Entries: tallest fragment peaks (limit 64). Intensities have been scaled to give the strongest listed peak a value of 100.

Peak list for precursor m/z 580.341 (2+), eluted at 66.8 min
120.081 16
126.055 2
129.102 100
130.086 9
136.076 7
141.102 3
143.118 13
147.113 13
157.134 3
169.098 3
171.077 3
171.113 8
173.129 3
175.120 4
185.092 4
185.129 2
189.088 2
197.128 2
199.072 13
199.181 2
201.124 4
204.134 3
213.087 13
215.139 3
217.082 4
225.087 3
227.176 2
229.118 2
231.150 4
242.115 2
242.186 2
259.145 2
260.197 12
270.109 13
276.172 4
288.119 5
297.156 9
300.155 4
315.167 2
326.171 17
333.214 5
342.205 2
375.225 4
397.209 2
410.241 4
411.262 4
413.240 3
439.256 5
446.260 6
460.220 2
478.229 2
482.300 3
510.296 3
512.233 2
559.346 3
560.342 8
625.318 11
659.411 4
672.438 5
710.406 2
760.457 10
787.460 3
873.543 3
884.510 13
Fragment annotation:
y1: 147.11
y2: 260.20
y3: 375.23
y4: 446.26
y5: 559.35
y7: 787.46
y8: 884.51
b2: 276.17
y1-H2O: 129.10
y1-NH3: 130.09
y2-H2O: 242.19
b2-NH3: 259.15
internal-LAD: 300.16
internal-PDL: 326.17
internal-DLL: 342.21
internal-DLLA: 413.24
internal-PDLL: 439.26
internal-PDLLA: 510.30
internal-PDLLAD: 625.32
imm F: 120.08
Candidate: FKPDLLADLK
Conf.: 99%
Other contenders: nothing close
Mods: none | Chemical formula: C55H90N12O15 | Calculated monoisotopic mass: 1158.6649 Da | Backbone bonds with an ion: 7 of 9 | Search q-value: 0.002 | Protein: Uncharacterized protein (TDE_1941, Q73LC4) | Protein positions: 184-193 | Precursor neutral mass: 1158.667 Da | Residues the ladder does not order: F1-K2, D4-L5

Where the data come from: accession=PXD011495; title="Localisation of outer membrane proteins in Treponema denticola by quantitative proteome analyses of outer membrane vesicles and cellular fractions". Sample: Treponema denticola ATCC 35405. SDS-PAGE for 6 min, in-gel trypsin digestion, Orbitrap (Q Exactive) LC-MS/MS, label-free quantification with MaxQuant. Sample details: strain: ATCC 35405. Digestion of the proteins employed trypsin. Recorded with HCD fragmentation (instrument: Q Exactive).